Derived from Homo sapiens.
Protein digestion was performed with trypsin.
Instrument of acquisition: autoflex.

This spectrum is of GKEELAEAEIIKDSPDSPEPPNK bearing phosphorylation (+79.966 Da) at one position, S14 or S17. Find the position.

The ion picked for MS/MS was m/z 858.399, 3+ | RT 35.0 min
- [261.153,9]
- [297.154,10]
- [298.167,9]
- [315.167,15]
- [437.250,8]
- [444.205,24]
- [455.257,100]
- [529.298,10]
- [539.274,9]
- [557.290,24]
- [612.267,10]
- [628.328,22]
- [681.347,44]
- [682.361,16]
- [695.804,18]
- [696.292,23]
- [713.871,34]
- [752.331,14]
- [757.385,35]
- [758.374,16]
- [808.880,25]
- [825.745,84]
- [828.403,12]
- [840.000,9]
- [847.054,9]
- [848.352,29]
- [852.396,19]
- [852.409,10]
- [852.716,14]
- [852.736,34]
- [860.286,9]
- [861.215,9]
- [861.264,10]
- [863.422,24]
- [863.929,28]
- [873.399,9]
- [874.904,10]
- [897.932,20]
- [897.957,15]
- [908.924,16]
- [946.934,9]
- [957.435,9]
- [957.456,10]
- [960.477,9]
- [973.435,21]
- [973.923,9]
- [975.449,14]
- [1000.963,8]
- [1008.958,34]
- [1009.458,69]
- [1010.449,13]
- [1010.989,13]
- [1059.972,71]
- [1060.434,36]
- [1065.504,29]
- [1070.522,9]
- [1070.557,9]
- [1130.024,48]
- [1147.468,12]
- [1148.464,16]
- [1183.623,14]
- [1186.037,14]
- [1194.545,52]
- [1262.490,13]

Placement on S17 fits y7 at 848.352, b16²⁺ at 863.422 and y9 at 1060.434; placement on S14 does not. The modification is placed on S17, which gives GKEELAEAEIIKDSPDS(ph)PEPPNK.

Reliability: almost certain
Assigned peaks: 261.15 is y2, 455.26 is y4, 681.35 is y6, 848.35 is y7, 1060.43 is y9, 1147.47 is y10, 1262.49 is y11, 695.80 is y12²⁺, 752.33 is y13²⁺, 808.88 is y14²⁺, 873.40 is y15²⁺, 908.92 is y16²⁺, 973.44 is y17²⁺, 1008.96 is y18²⁺, 1065.50 is y19²⁺, 1130.02 is y20²⁺, 1194.55 is y21²⁺, 315.17 is b3, 444.21 is b4, 557.29 is b5, 628.33 is b6, 757.39 is b7, 828.40 is b8, 957.46 is b9, 1070.52 is b10, 1183.62 is b11, 713.87 is b13²⁺, 863.42 is b16²⁺, 946.93 is b17²⁺, 1059.97 is b19²⁺, 437.25 is y4-H2O, 1186.04 is y21-NH3²⁺, 297.15 is b3-H2O, 539.27 is b5-H2O, 897.93 is b17-H3PO4²⁺, 1010.99 is b19-H3PO4²⁺, 529.30 is a5, 825.75 is prec-H3PO4³⁺, 852.40 is prec-H2O³⁺, 852.74 is prec-NH3³⁺, 863.93 is b16²⁺ iso1, 1009.46 is y18²⁺ iso1, 1148.46 is y10 iso1